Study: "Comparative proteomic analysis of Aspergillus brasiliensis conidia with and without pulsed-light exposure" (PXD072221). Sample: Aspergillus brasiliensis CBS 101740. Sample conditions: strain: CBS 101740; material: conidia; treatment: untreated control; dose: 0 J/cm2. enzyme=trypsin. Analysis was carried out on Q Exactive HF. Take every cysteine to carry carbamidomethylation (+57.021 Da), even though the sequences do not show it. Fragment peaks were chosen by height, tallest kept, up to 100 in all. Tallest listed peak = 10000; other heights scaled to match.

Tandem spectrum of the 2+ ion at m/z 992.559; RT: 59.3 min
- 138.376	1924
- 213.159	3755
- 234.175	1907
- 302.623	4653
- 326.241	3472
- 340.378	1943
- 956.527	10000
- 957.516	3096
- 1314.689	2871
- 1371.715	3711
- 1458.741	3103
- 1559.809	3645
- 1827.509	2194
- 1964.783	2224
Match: LVLVTSGGTTVPLENQTVR - good, 90%
Theoretical neutral mass: 1983.1001 Da
Cleavages seen: 7 of 18
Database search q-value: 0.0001
Organism: Aspergillus brasiliensis
Observed mass: 1983.103 Da
Order not fixed by the main ion series: L1-V2, G8-V11, P12-R19
What each peak is: 956.527 = y8; 213.159 = b2; 1371.715 = y13; 1559.809 = y15; 326.241 = b3; 1458.741 = y14; 1314.689 = y12